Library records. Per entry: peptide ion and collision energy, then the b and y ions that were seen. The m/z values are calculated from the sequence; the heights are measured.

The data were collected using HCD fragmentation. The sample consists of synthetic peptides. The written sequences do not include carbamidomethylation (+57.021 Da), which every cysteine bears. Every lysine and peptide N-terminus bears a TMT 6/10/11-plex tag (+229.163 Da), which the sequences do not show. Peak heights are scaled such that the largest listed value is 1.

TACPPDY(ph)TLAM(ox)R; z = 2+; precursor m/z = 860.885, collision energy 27
175.119 / 0.120 y1
322.154 / 0.050 y2
331.218 / 0.150 b1
393.191 / 0.050 y3
402.255 / 0.240 b2
562.286 / 1.000 b3
580.246 / 0.040 y9^2
659.338 / 0.030 b4
850.353 / 0.220 y6
871.418 / 0.260 b6
1062.433 / 0.030 y8
1114.448 / 0.020 b7
1159.485 / 0.480 y9
1319.516 / 0.060 y10
1328.579 / 0.040 b9
1390.553 / 0.060 y11
1399.617 / 0.050 b10
1546.652 / 0.050 b11

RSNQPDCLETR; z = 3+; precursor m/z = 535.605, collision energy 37
175.119 / 0.370 y1
193.639 / 0.050 b1^2
237.155 / 0.040 b2^2
276.167 / 1.000 y2
294.177 / 0.150 b3^2
358.206 / 0.200 b4^2
405.209 / 0.120 y3
406.732 / 0.030 b5^2
445.705 / 0.180 y7^2
464.246 / 0.840 b6^2
518.293 / 0.100 y4
544.261 / 0.460 b7^2
600.803 / 0.250 b8^2
665.325 / 0.710 b9^2
678.324 / 0.460 y5
715.405 / 0.090 b4
715.848 / 0.110 b10^2
793.351 / 0.230 y6
890.404 / 0.430 y7
927.485 / 0.050 b6
1087.515 / 0.040 b7
1132.505 / 0.030 y9

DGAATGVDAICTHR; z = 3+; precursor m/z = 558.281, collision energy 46
175.119 / 0.410 y1
287.132 / 0.020 y4^2
312.178 / 0.120 y2
345.197 / 0.140 b1
402.219 / 0.300 b2
413.226 / 0.130 y3
473.256 / 1.000 b3
544.293 / 0.550 b4
573.256 / 0.360 y4
645.341 / 0.240 b5
686.340 / 0.130 y5
702.362 / 0.450 b6
757.377 / 0.150 y6
801.430 / 0.020 b7
872.404 / 0.140 y7
916.457 / 0.120 b8
987.494 / 0.010 b9
1028.494 / 0.010 y9

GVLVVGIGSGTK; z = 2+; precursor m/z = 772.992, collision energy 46
287.192 / 0.570 b1
376.276 / 0.120 y1
386.260 / 0.960 b2
477.323 / 0.040 y2
499.344 / 1.000 b3
534.345 / 0.050 y3
598.413 / 0.380 b4
621.377 / 0.040 y4
678.398 / 0.100 y5
697.481 / 0.080 b5
754.502 / 0.090 b6
791.482 / 0.020 y6
848.504 / 0.070 y7
867.586 / 0.010 b7
947.572 / 0.030 y8
1046.641 / 0.010 y9

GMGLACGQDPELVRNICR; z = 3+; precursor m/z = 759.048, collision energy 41
175.119 / 0.420 y1
287.192 / 0.190 b1
335.150 / 0.090 y2
359.693 / 0.020 y5^2
409.227 / 0.030 y6^2
418.232 / 0.150 b2
448.234 / 0.060 y3
465.769 / 0.160 y7^2
475.254 / 0.400 b3
562.277 / 0.160 y4
578.816 / 1.000 y9^2
588.338 / 0.490 b4
659.375 / 0.350 b5
819.405 / 0.090 b6
876.427 / 0.040 b7
1004.485 / 0.030 b8
1119.512 / 0.140 b9
1156.625 / 0.040 y9

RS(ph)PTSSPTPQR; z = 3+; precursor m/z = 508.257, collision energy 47
175.119 / 1.000 y1
193.639 / 0.880 b1^2
200.619 / 0.040 y3^2
277.138 / 0.260 b2^2
299.669 / 0.060 y5^2
303.178 / 0.090 y2
386.271 / 0.130 b1
400.230 / 0.910 y3
501.278 / 0.270 y4
553.270 / 0.060 b2
598.331 / 0.640 y5
685.363 / 0.200 y6
772.395 / 0.260 y7
873.442 / 0.090 y8
970.495 / 0.170 y9

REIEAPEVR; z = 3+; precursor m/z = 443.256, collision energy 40
175.119 / 1.000 y1
193.639 / 0.260 b1^2
250.645 / 0.490 y4^2
258.161 / 0.390 b2^2
274.187 / 0.750 y2
286.164 / 0.030 y5^2
314.703 / 0.090 b3^2
379.224 / 0.750 b4^2
386.271 / 0.040 b1
403.230 / 0.240 y3
414.742 / 0.710 b5^2
463.269 / 0.310 b6^2
500.283 / 0.700 y4
515.314 / 0.040 b2
527.790 / 0.640 b7^2
571.320 / 0.320 y5
577.324 / 0.060 b8^2
628.398 / 0.020 b3
700.362 / 0.110 y6
757.441 / 0.090 b4
813.446 / 0.050 y7
828.478 / 0.060 b5
942.489 / 0.030 y8
1054.573 / 0.040 b7

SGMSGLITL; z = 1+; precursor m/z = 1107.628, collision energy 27
317.202 / 0.080 b1
374.224 / 0.040 b2
505.264 / 0.180 b3
592.296 / 0.170 b4
649.318 / 0.160 b5
734.412 / 0.170 y7
762.402 / 0.700 b6
791.433 / 0.020 y8
875.486 / 1.000 b7
976.534 / 0.460 b8